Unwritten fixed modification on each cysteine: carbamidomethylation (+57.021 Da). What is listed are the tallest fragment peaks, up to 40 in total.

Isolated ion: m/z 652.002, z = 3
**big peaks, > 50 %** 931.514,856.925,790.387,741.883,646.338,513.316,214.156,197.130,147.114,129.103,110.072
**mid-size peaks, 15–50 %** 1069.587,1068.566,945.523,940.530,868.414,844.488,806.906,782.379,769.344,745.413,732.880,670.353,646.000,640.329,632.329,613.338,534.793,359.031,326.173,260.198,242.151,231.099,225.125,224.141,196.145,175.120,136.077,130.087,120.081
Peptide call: QLTEE[Methyl]DGVHSVIEENIK
How sure: more likely than not, 80%
Alternatives: QLTE[Methyl]EDGVHSVIEENIK, less likely, 5%; another sequence or form, less likely, 15%
Too few site-determining ions to place the modification firmly.
Source protein: Acetyl-CoA carboxylase 1 (ACACA, Q13085) | Species: Homo sapiens
Fragment assignments (best match): 110.072 imm H | 129.103 y1-H2O | 130.087 y1-NH3 | 147.114 y1 | 214.156 a2 | 224.141 b2-H2O | 225.125 b2-NH3 | 231.099 internal TE | 242.151 b2 | 260.198 y2 | 326.173 b3-NH3 | 534.793 y9++ | 632.329 y5 | 646.000 prec-H2O+++ | 646.338 prec-H2O+++ isotope | 670.353 y12++ | 732.880 y13-H2O++ | 741.883 y13++ | 745.413 y6 | 769.344 b7-H2O | 844.488 y7 | 856.925 y15++ | 868.414 b8-H2O | 931.514 y8 | 1068.566 y9

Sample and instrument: Derived from Homo sapiens. Conditions of this sample: material: RNA pull-down eluate; treatment: bait: biotinylated antisense HILPS RNA (control). enzyme=trypsin. How were the spectra acquired? On Q Exactive, using HCD.